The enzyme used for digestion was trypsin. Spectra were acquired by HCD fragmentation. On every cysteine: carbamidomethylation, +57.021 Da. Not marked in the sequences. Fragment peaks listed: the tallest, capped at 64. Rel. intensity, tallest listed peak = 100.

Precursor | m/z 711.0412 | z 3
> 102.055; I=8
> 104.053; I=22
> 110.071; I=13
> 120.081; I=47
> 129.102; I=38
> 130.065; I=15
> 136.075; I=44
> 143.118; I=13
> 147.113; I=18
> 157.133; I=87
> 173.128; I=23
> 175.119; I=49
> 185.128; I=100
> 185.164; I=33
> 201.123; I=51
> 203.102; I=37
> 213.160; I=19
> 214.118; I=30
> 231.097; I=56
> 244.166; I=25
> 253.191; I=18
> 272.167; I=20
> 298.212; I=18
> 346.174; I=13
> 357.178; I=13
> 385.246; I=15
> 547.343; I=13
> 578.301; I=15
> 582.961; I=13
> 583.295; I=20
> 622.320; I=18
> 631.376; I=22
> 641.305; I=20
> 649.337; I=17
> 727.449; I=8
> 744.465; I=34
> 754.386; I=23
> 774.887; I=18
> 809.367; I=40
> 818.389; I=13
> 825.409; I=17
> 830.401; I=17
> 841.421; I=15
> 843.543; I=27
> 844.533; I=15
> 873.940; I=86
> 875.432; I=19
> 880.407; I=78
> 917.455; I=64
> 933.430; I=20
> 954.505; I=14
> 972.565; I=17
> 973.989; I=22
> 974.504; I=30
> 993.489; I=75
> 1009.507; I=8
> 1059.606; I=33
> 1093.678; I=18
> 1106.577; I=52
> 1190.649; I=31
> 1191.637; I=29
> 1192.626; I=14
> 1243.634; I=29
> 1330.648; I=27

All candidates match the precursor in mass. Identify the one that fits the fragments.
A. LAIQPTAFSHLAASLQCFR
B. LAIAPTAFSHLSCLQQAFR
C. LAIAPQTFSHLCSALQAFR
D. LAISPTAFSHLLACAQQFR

D; LAISPTAFSHLLACAQQFR.

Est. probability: 99%
Explained peaks: 110.071 = immonium H; 120.081 = immonium F; 157.133 = a2; 173.128 = IS-CO internal; 175.119 = y1; 185.128 = b2; 201.123 = IS internal; 298.212 = b3; 357.178 = SPTA internal; 385.246 = b4; 578.301 = y4; 622.320 = y10++; 641.305 = PTAFSH internal; 649.337 = y5; 774.887 = y13++; 809.367 = y6; 825.409 = y14++; 873.940 = y15++; 880.407 = y7; 917.455 = y16++; 973.989 = y17++; 993.489 = y8; 1009.507 = y18++; 1106.577 = y9; 1243.634 = y10; 1330.648 = y11